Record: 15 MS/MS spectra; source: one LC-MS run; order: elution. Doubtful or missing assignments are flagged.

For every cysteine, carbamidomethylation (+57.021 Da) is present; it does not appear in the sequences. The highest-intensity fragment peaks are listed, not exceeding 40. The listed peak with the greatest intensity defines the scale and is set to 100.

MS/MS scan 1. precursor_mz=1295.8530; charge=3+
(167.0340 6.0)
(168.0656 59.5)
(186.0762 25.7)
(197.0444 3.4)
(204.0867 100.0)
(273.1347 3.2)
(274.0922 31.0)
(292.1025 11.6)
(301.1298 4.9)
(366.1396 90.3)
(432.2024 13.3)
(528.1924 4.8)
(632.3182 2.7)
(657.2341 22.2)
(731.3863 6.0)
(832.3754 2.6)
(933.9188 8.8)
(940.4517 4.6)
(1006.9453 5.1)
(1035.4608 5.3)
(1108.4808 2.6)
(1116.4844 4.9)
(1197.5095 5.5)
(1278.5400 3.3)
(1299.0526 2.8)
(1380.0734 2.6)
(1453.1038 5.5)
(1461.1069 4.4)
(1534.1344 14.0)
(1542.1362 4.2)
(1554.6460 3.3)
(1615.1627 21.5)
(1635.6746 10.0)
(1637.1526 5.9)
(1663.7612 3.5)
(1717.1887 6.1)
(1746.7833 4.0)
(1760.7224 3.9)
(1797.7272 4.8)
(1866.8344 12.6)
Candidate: HYTN[Glycan:HexNAc4Hex6Fuc1NeuAc1]SSQDVTVPCR 90%
Fragment ions: {"168.0656": "HexNAc-2H2O", "186.0762": "HexNAc-H2O", "204.0867": "HexNAc", "273.1347": "a2+", "274.0922": "NeuAc-H2O", "292.1025": "NeuAc", "301.1298": "b2+", "366.1396": "HexHexNAc", "432.2024": "y3+", "528.1924": "Hex2HexNAc", "632.3182": "y5+", "657.2341": "HexHexNAcNeuAc", "731.3863": "y6+", "832.3754": "Y0++", "933.9188": "Y1++", "1006.9453": "Y1+Fuc++", "1035.4608": "Y2++", "1108.4808": "Y2+Fuc++", "1116.4844": "Y3++", "1197.5095": "Y4++", "1278.5400": "Y5++", "1663.7612": "Y0+", "1866.8344": "Y1+"}

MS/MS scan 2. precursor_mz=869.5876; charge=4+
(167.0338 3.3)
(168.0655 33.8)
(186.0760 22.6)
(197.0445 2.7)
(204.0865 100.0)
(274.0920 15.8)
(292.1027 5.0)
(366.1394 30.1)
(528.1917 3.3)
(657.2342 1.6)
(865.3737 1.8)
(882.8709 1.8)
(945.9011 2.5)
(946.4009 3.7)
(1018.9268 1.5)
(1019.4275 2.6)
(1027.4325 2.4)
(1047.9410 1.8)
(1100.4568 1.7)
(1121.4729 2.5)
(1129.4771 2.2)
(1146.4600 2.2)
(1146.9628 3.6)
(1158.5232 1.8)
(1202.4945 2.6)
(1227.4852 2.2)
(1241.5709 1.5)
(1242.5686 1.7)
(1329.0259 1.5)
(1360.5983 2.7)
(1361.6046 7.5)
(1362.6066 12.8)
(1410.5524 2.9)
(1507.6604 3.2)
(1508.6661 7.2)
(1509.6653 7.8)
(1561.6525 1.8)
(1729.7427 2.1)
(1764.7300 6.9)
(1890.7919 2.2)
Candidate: unknown

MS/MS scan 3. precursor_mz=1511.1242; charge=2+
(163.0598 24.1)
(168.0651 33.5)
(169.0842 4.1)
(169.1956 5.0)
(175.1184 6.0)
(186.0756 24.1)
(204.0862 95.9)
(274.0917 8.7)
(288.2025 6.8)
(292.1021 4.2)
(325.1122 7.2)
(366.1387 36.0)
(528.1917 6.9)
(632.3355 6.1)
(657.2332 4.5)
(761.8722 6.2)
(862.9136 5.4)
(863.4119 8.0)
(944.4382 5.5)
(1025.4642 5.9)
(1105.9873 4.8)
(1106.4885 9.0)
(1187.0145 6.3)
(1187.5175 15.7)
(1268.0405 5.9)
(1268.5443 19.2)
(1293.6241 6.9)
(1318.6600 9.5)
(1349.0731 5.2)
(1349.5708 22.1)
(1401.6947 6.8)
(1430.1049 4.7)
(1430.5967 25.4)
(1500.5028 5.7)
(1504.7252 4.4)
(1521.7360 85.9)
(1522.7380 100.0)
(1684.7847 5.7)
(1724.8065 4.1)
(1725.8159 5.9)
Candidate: IDSTGNVTNELR plus an N-glycan near 1703 Da; its composition is open 90%
Fragment ions: {"168.0651": "HexNAc-2H2O", "175.1184": "y1+", "186.0756": "HexNAc-H2O", "204.0862": "HexNAc", "288.2025": "y2+", "366.1387": "HexHexNAc", "528.1917": "Hex2HexNAc", "632.3355": "y5+", "862.9136": "Y2++", "863.4119": "Y2++ M+1", "1105.9873": "Y5++", "1106.4885": "Y5++ M+1", "1318.6600": "Y0+", "1521.7360": "Y1+", "1522.7380": "Y1+ M+1", "1724.8065": "Y2+", "1725.8159": "Y2+ M+1"}

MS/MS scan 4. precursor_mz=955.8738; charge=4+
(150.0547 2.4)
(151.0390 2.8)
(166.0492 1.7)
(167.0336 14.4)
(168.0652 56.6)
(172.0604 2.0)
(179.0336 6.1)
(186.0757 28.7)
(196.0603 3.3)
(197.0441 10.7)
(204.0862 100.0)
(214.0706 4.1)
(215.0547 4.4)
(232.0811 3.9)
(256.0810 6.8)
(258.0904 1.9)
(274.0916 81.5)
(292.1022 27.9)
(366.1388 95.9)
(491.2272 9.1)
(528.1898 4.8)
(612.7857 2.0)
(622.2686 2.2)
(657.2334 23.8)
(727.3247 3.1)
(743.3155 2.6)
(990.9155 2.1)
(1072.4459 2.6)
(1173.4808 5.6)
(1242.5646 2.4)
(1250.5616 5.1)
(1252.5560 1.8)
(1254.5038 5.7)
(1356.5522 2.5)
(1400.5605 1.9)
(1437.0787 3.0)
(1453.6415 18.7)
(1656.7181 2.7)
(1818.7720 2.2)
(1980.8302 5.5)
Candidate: LGN[Glycan:HexNAc5Hex6NeuAc2]WSAMPSCK 90%
Fragment ions: {"168.0652": "HexNAc-2H2O", "186.0757": "HexNAc-H2O", "204.0862": "HexNAc", "274.0916": "NeuAc-H2O", "292.1022": "NeuAc", "366.1388": "HexHexNAc", "491.2272": "y4+", "528.1898": "Hex2HexNAc", "622.2686": "y5+", "657.2334": "HexHexNAcNeuAc", "727.3247": "Y1++", "743.3155": "b7-NH3+", "990.9155": "Y4++", "1250.5616": "Y0+", "1453.6415": "Y1+", "1656.7181": "Y2+", "1818.7720": "Y3+", "1980.8302": "Y4+"}

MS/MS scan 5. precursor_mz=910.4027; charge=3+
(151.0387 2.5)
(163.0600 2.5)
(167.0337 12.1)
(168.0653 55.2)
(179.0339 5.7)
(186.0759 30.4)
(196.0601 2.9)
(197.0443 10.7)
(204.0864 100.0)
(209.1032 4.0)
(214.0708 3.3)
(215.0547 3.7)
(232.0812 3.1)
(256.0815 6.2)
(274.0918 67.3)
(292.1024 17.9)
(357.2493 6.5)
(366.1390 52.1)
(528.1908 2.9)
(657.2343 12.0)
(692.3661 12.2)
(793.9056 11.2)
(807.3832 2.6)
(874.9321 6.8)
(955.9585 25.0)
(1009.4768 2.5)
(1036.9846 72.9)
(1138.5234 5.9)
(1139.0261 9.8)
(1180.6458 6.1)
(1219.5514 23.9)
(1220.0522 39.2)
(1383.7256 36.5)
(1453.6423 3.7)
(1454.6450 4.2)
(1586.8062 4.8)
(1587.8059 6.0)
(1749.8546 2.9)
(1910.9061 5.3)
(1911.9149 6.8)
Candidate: HAN[Glycan:HexNAc3Hex4NeuAc1]WTLTPLK 90%
Fragment ions: {"168.0653": "HexNAc-2H2O", "186.0759": "HexNAc-H2O", "204.0864": "HexNAc", "209.1032": "b2+", "274.0918": "NeuAc-H2O", "292.1024": "NeuAc", "357.2493": "y3+", "366.1390": "HexHexNAc", "528.1908": "Hex2HexNAc", "657.2343": "HexHexNAcNeuAc", "692.3661": "Y1++", "793.9056": "Y2++", "807.3832": "b7-NH3+", "874.9321": "Y3++", "955.9585": "Y4++", "1036.9846": "Y5++", "1180.6458": "Y0+", "1383.7256": "Y1+", "1586.8062": "Y2+", "1587.8059": "Y2+ M+1", "1910.9061": "Y4+", "1911.9149": "Y4+ M+1"}

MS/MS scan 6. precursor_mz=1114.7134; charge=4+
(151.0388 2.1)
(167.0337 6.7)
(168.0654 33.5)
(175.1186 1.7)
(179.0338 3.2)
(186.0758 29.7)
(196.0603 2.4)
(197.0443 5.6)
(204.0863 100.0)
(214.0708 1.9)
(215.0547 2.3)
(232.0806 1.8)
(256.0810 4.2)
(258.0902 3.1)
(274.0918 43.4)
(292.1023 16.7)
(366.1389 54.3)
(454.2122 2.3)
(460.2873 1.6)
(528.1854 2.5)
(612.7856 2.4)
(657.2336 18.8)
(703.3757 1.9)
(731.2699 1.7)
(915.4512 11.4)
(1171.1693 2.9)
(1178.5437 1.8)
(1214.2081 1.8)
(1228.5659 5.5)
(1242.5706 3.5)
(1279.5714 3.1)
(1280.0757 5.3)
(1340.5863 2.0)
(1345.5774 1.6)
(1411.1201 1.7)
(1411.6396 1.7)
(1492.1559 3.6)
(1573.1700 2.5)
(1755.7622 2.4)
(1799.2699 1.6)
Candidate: unidentified

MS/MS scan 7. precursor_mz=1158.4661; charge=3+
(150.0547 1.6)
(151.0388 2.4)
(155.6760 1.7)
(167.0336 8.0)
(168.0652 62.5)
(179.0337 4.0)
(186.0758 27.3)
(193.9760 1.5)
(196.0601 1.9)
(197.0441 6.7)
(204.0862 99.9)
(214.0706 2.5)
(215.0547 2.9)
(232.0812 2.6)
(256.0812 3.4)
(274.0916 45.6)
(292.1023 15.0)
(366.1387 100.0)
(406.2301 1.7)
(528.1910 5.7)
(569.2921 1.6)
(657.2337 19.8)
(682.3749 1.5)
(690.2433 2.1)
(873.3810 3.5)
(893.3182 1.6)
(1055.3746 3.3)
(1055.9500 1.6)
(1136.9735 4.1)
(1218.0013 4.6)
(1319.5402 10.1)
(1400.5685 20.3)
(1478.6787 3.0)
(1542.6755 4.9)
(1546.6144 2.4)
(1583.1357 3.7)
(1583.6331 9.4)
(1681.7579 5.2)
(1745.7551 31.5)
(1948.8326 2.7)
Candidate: YDFNSSM[Oxidation]LYSTAK plus an N-glycan near 1931 Da; its composition is open 90%
Fragment ions: {"168.0652": "HexNAc-2H2O", "186.0758": "HexNAc-H2O", "204.0862": "HexNAc", "366.1387": "HexHexNAc", "406.2301": "y4+", "528.1910": "Hex2HexNAc", "569.2921": "y5+", "682.3749": "y6+", "873.3810": "Y1++", "1055.9500": "Y3++", "1136.9735": "Y4++", "1218.0013": "Y5++", "1542.6755": "Y0+", "1745.7551": "Y1+", "1948.8326": "Y2+"}

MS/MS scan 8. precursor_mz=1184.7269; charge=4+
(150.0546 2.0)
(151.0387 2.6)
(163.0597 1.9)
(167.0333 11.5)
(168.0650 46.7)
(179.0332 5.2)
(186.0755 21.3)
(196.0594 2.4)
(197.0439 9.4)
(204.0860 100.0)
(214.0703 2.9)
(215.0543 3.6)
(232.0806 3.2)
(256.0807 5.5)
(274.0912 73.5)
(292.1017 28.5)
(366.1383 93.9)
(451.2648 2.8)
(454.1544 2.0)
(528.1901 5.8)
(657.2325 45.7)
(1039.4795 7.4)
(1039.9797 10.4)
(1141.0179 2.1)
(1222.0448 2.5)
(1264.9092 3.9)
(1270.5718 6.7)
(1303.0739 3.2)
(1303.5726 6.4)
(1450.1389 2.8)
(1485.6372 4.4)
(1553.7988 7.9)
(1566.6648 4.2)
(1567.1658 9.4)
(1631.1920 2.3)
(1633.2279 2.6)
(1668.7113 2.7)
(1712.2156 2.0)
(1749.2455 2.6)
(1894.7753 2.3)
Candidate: no confident match

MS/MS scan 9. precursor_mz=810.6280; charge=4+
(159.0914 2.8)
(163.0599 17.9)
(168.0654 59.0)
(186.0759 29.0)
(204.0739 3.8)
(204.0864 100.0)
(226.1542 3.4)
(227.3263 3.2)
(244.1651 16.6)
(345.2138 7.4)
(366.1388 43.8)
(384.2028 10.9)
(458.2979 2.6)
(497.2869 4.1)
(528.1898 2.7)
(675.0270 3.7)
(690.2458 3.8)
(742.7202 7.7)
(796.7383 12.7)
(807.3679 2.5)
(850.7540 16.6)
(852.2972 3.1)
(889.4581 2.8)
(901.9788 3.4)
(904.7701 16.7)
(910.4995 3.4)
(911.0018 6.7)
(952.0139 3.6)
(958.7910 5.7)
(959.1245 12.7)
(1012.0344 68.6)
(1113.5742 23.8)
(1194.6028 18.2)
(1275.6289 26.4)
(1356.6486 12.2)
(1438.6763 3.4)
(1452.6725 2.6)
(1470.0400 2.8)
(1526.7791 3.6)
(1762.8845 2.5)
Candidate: VFHIHN[Glycan:HexNAc3Hex5]ESWVLLTPK 90%
Fragment ions: {"159.0914": "imm W", "168.0654": "HexNAc-2H2O", "186.0759": "HexNAc-H2O", "204.0864": "HexNAc", "226.1542": "y2-H2O+", "244.1651": "y2+", "345.2138": "y3+", "366.1388": "HexHexNAc", "384.2028": "b3+", "458.2979": "y4+", "497.2869": "b4+", "528.1898": "Hex2HexNAc", "675.0270": "Y1+++", "742.7202": "Y2+++", "796.7383": "Y3+++", "850.7540": "Y4+++", "904.7701": "Y5+++", "910.4995": "Y0++", "911.0018": "Y0++ M+1", "1012.0344": "Y1++", "1113.5742": "Y2++", "1194.6028": "Y3++", "1275.6289": "Y4++", "1356.6486": "Y5++"}

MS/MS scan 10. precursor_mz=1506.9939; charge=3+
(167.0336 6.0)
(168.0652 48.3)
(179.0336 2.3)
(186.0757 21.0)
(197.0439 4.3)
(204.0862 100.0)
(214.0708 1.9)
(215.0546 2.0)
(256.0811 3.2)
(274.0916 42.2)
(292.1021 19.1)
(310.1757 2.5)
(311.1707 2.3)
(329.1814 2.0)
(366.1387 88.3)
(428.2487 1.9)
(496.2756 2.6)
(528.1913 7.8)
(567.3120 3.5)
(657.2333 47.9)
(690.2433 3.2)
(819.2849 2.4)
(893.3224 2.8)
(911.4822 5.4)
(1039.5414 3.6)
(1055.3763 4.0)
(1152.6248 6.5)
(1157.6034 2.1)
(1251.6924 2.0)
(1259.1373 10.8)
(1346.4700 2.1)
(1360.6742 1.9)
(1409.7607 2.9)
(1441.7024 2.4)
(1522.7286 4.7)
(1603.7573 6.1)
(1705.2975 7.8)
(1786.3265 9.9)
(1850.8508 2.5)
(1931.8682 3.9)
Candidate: VTQVYAEN[Glycan:HexNAc4Hex5NeuAc2]GTVLQGSTVASVYK 90%
Fragment ions: {"168.0652": "HexNAc-2H2O", "186.0757": "HexNAc-H2O", "204.0862": "HexNAc", "274.0916": "NeuAc-H2O", "292.1021": "NeuAc", "310.1757": "y2+", "311.1707": "b3-H2O+", "329.1814": "b3+", "366.1387": "HexHexNAc", "428.2487": "b4+", "496.2756": "y4+", "528.1913": "Hex2HexNAc", "567.3120": "y5+", "657.2333": "HexHexNAcNeuAc", "911.4822": "y9+", "1039.5414": "y10+", "1152.6248": "y11+", "1157.6034": "Y0++", "1251.6924": "y12+", "1259.1373": "Y1++", "1360.6742": "Y2++", "1409.7607": "y14+", "1441.7024": "Y3++", "1522.7286": "Y4++", "1603.7573": "Y5++"}

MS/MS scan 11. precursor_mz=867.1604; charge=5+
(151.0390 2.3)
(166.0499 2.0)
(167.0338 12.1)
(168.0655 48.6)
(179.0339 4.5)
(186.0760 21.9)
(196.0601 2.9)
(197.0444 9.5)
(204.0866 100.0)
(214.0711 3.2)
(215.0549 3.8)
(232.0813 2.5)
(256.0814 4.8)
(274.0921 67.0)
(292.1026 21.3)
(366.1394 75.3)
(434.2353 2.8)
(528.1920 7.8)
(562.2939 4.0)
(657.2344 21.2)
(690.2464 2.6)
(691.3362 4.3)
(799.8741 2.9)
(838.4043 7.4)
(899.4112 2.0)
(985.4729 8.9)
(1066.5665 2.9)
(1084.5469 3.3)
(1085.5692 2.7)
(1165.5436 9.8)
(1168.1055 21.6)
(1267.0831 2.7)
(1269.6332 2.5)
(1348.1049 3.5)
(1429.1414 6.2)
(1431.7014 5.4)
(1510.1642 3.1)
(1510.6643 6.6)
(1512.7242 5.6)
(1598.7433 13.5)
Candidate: EN[Glycan:HexNAc4Hex5NeuAc2]LTAPGSDSAVFFEQGTTR 90%
Fragment ions: {"168.0655": "HexNAc-2H2O", "186.0760": "HexNAc-H2O", "204.0866": "HexNAc", "274.0921": "NeuAc-H2O", "292.1026": "NeuAc", "366.1394": "HexHexNAc", "434.2353": "y4+", "528.1920": "Hex2HexNAc", "562.2939": "y5+", "657.2344": "HexHexNAcNeuAc", "691.3362": "y6+", "799.8741": "y15++", "838.4043": "y7+", "985.4729": "y8+", "1084.5469": "y9+", "1165.5436": "Y1++", "1267.0831": "Y2++", "1348.1049": "Y3++", "1429.1414": "Y4++", "1510.1642": "Y5++", "1510.6643": "Y5++ M+1", "1598.7433": "y15+"}

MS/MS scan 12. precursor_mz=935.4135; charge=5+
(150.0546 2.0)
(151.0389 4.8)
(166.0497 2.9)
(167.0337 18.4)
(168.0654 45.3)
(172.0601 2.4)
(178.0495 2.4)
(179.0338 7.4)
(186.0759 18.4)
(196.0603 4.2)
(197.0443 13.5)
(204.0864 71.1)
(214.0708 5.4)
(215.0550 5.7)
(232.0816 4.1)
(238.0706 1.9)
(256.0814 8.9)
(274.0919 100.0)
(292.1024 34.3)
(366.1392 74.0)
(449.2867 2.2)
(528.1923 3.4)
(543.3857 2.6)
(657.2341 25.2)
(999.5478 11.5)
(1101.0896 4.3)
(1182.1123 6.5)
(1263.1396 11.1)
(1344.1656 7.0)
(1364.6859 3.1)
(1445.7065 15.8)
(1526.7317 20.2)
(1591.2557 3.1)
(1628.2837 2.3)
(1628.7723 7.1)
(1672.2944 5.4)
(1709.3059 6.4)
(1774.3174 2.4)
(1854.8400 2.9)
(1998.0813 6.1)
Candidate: unassigned

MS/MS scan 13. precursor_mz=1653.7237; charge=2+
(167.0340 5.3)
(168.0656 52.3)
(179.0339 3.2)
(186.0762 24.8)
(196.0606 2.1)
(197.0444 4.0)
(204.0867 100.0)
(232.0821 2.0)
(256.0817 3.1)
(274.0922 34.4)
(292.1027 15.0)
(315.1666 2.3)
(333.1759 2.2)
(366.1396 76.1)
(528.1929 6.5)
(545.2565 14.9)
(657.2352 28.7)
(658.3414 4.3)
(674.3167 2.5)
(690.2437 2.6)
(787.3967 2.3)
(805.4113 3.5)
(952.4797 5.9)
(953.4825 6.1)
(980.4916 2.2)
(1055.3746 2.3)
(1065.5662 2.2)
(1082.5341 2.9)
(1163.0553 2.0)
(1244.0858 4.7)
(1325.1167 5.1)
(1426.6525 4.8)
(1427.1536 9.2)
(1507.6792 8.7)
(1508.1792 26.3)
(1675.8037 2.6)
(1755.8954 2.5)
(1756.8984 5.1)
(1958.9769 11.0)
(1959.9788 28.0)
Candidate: YLGN[Glycan:HexNAc3Hex4NeuAc1]ATAIFFLPDEGK at M+2 90%
Fragment ions: {"168.0656": "HexNAc-2H2O", "186.0762": "HexNAc-H2O", "204.0867": "HexNAc", "274.0922": "NeuAc-H2O", "292.1027": "NeuAc", "315.1666": "y3-H2O+", "333.1759": "y3+", "366.1396": "HexHexNAc", "528.1929": "Hex2HexNAc", "545.2565": "y5+", "657.2352": "HexHexNAcNeuAc", "658.3414": "y6+", "674.3167": "b7-NH3+", "787.3967": "b8-NH3+", "805.4113": "y7+", "952.4797": "y8+", "953.4825": "y8+ M+1", "1065.5662": "y9+", "1755.8954": "Y0+", "1756.8984": "Y0+ M+1", "1958.9769": "Y1+", "1959.9788": "Y1+ M+1"}

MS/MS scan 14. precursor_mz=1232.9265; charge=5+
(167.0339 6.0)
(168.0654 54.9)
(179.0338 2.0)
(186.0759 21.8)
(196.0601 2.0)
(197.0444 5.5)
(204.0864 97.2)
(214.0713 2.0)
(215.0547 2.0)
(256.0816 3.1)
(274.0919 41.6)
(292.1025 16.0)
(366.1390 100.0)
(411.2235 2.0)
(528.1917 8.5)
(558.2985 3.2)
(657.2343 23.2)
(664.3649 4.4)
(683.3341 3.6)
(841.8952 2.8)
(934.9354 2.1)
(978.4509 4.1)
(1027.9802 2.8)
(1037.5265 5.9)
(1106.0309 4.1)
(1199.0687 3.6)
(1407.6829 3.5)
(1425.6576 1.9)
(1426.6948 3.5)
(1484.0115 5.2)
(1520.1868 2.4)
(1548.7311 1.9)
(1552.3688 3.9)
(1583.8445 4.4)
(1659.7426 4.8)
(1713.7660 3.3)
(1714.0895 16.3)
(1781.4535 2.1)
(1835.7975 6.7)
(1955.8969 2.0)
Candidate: GDSGGPLVCMDANN[Glycan:HexNAc4Hex5NeuAc1]VTYVWGVVSWGENCGKPEFPGVYTK 90%
Fragment ions: {"168.0654": "HexNAc-2H2O", "186.0759": "HexNAc-H2O", "204.0864": "HexNAc", "274.0919": "NeuAc-H2O", "292.1025": "NeuAc", "366.1390": "HexHexNAc", "411.2235": "y3+", "528.1917": "Hex2HexNAc", "657.2343": "HexHexNAcNeuAc", "664.3649": "y6+", "683.3341": "b8+", "841.8952": "y15++", "934.9354": "y16++", "978.4509": "y17++", "1027.9802": "y18++", "1037.5265": "y9+", "1106.0309": "y20++", "1199.0687": "y21++", "1484.0115": "Y1+++", "1659.7426": "Y4+++", "1713.7660": "Y5+++", "1714.0895": "Y5+++ M+1", "1955.8969": "y17+"}

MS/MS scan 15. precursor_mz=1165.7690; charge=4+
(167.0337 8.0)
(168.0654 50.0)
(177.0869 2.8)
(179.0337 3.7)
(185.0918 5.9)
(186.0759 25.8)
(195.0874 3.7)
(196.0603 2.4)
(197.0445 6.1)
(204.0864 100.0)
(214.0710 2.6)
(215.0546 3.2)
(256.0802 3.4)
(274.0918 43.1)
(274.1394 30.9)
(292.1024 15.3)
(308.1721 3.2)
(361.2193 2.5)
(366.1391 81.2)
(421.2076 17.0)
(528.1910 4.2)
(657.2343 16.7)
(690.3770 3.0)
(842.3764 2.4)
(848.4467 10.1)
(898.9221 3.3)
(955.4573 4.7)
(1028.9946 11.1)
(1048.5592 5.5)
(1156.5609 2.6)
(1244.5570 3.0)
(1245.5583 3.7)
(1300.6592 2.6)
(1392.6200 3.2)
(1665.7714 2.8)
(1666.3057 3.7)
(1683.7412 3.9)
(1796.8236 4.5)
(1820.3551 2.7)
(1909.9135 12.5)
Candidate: not identified

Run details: Conditions of this sample: material: plasma. The digesting enzyme was trypsin. Dissociation method: HCD.